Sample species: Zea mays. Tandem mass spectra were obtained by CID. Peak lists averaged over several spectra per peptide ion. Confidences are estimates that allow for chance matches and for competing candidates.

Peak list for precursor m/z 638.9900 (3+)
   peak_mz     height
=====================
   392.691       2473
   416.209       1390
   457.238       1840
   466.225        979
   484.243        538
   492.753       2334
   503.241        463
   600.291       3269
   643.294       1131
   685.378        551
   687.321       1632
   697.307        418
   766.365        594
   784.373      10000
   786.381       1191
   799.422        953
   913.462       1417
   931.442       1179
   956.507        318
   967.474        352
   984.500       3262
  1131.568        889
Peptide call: KLTVGGENNAFPSPSPDGK (confident)
Calculated monoisotopic mass: 1913.9483 Da; Explained intensity: 93%; Cleavages seen: 9 of 18
Labelled peaks:
m/z 416.21: y(4)+
m/z 503.24: y(5)+ +S
m/z 600.29: y(6)+ +P
m/z 687.32: y(7)+ +S
m/z 784.37: y(8)+ +P
m/z 392.69: y(8)++
m/z 931.44: y(9)+ +F
m/z 466.23: y(9)++
m/z 685.38: b(7)+
m/z 799.42: b(8)+ +N
m/z 913.46: b(9)+ +N
m/z 457.24: b(9)++
m/z 984.50: b(10)+ +A
m/z 492.75: b(10)++
m/z 1131.57: b(11)+ +F
m/z 766.37: y(8)-H2O+
m/z 967.47: b(10)-NH3+
m/z 484.24: b(10)-NH3++
m/z 956.51: a(10)+